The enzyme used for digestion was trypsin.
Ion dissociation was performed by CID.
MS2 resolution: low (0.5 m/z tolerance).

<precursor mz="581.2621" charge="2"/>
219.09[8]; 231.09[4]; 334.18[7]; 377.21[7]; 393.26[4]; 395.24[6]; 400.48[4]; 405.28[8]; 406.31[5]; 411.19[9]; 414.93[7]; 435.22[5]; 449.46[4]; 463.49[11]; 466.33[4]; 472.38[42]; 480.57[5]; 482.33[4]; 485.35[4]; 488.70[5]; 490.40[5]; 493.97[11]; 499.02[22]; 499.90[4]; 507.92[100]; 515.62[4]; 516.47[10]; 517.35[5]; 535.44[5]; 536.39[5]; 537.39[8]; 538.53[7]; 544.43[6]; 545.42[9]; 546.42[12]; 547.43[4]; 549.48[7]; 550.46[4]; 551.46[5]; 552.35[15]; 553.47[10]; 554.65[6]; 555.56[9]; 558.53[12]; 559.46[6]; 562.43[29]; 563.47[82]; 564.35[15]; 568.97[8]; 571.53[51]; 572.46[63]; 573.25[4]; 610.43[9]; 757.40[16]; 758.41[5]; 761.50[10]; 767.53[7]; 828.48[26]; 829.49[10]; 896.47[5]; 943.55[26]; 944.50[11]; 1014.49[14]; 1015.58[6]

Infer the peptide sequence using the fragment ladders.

The neutral mass calculated from the precursor m/z 581.2621 and charge 2+ is 1160.510 Da.

y series, read from the C-terminus, beginning at water plus a proton (19.018):
y2 219.09: +200.07 = a mass that would fit A + E, or C + P, or L/I + S, or T + V
y3 334.18: +115.09 = D
y4 405.28: +71.10 = A
y5 552.35: +147.07 = F
y7 767.53: +215.18 = a mass that would fit K/Q + S, or N + T
y8 896.47: +128.94 = E
MH+ minus the last y ion: 265.05 = a mass that would fit H + K/Q

b series from the N-terminal end, starting value H+ (1.007):
b 395.24: +394.23 = an unassigned stretch
b 482.33: +87.09 = S
b 610.43: +128.10 = K/Q
b 757.40: +146.97 = F
b 828.48: +71.08 = A
b 943.55: +115.07 = D
b 1014.49: +70.94 = A
Taking water and the last b ion from MH+ leaves 129.02 = E

Sequence with mass gaps: [265.05]ES(K/Q)FADAE.

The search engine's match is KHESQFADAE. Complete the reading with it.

- KH: calculated 265.154, observed 265.05
Its calculated mass is 1160.510 Da, and the precursor gives 1160.510.

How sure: very high, 99%
Annotation: b9++ 507.92; precursor-H2O++ 572.46; b8++ 472.38; b7 828.48; b8 943.55; b6 757.40; y5 552.35; b9 1014.49; b8 M+1 944.50; b7 M+1 829.49; b5 610.43; y4 405.28; y2 219.09; y7 767.53; b3-H2O 377.21; y3 334.18; b3 395.24; b6 M+1 758.41; y8 896.47; b4 482.33